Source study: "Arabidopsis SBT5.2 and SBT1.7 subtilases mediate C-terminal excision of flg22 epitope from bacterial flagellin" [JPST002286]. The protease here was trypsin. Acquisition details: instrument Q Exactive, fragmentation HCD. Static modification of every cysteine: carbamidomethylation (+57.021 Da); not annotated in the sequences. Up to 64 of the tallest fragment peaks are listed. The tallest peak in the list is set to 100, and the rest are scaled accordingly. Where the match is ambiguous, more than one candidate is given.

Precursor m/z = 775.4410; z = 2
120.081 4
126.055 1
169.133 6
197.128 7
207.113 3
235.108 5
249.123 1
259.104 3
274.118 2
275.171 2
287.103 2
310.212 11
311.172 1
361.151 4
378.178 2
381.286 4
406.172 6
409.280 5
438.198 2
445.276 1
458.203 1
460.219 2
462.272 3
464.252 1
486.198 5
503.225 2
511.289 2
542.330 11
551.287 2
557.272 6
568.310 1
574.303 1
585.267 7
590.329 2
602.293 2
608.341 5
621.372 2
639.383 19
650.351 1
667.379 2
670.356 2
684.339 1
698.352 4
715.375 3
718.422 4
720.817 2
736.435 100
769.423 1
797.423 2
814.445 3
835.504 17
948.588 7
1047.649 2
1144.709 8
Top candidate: FSGNPVLVPPPGIGAK
Match probability: 0.99
Lower-ranked matches: none in contention
PTMs: none; Calculated monoisotopic mass: 1548.8664 Da; Bond coverage: 10 of 15; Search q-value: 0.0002; Order taken from the database: F1-S2, G3-N4, G12-I13, G14-K16
Identified fragments:
| m/z | ion |
|---|---|
| 275.17 | y3 +GAK |
| 445.28 | y5 +GI |
| 542.33 | y6 +P |
| 639.38 | y7 +P |
| 736.44 | y8 +P |
| 835.50 | y9 +V |
| 948.59 | y10 +L |
| 1047.65 | y11 +V |
| 1144.71 | y12 +P |
| 235.11 | b2 +FS |
| 406.17 | b4 +GN |
| 503.23 | b5 +P |
| 602.29 | b6 +V |
| 715.38 | b7 +L |
| 814.45 | b8 +V |
| 621.37 | y13-NH3(2+) |
| 274.12 | b3-H2O |
| 486.20 | b5-NH3 |
| 585.27 | b6-NH3 |
| 698.35 | b7-NH3 |
| 797.42 | b8-NH3 |
| 207.11 | a2 |
| 378.18 | a4 |
| 574.30 | a6 |
| 169.13 | internal PV-CO |
| 197.13 | internal PV |
| 259.10 | internal SGN |
| 310.21 | internal PVL |
| 311.17 | internal NPV |
| 409.28 | internal PVLV |
| 462.27 | internal PPPGI |
| 120.08 | Imm-F |